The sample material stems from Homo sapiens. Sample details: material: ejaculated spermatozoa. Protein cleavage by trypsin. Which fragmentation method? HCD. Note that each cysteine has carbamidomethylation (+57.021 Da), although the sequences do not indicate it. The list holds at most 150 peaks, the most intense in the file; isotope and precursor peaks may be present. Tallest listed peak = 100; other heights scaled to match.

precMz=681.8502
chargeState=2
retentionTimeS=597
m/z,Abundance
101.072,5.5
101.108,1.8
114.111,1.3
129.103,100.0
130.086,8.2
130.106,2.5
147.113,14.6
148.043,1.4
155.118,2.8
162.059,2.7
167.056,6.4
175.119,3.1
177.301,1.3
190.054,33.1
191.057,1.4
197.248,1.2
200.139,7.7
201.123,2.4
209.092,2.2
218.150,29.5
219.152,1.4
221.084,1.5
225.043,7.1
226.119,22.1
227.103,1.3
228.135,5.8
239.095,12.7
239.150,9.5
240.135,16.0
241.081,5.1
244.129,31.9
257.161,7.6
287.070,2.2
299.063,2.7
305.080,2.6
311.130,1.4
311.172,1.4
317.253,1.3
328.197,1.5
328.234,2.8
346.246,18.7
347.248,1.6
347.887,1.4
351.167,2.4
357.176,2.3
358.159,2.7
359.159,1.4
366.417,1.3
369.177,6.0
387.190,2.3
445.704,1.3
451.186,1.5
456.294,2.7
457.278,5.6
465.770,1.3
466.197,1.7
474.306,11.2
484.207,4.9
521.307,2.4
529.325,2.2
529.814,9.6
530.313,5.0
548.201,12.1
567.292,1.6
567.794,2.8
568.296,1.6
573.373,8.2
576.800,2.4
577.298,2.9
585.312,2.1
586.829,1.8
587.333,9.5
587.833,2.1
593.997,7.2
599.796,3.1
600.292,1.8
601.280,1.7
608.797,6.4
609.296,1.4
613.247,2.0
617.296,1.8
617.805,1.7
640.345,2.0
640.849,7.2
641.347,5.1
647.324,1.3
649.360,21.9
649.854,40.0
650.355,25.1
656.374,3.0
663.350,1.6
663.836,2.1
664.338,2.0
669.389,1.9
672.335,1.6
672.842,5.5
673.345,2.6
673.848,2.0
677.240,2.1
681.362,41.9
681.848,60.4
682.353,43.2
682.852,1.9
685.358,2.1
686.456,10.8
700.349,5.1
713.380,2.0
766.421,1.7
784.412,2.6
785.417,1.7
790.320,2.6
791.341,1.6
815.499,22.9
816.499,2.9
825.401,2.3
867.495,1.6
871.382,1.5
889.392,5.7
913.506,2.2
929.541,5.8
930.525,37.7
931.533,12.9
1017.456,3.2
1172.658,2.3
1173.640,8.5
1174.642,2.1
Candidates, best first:
#1 (carb)-M(ox)DKNELVQKAK, 0.90
Formula: C56H99N17O20S | Monoisotopic mass: 1361.6973 Da | Residues the ladder does not order: none
Identified fragments: 101.072 (immonium Q) | 101.108 (immonium K) | 129.103 (y1-H2O) | 130.086 (y1-NH3) | 130.106 (y1-H2O isotope) | 147.113 (y1) | 200.139 (y2-H2O) | 201.123 (y2-NH3) | 218.150 (y2) | 219.152 (y2 isotope) | 328.197 (int. QKA) | 328.234 (y3-H2O) | 346.246 (y3) | 347.248 (y3 isotope) | 357.176 (int. NEL) | 456.294 (y4-H2O) | 457.278 (y4-NH3) | 474.306 (y4) | 529.325 (y9++) | 573.373 (y5) | 586.829 (y10++) | 599.796 (b10-H2O++) | 608.797 (b10++) | 609.296 (b10++ isotope) | 649.854 (prec-CH4SO++) | 650.355 (prec-CH4SO++ isotope) | 672.842 (prec-H2O++) | 673.345 (prec-H2O++ isotope) | 673.848 (prec-H2O++ 2nd isotope) | 686.456 (y6) | 815.499 (y7) | 816.499 (y7 isotope) | 871.382 (b7-H2O) | 889.392 (b7) | 929.541 (y8) | 1017.456 (b8) | 1172.658 (y10)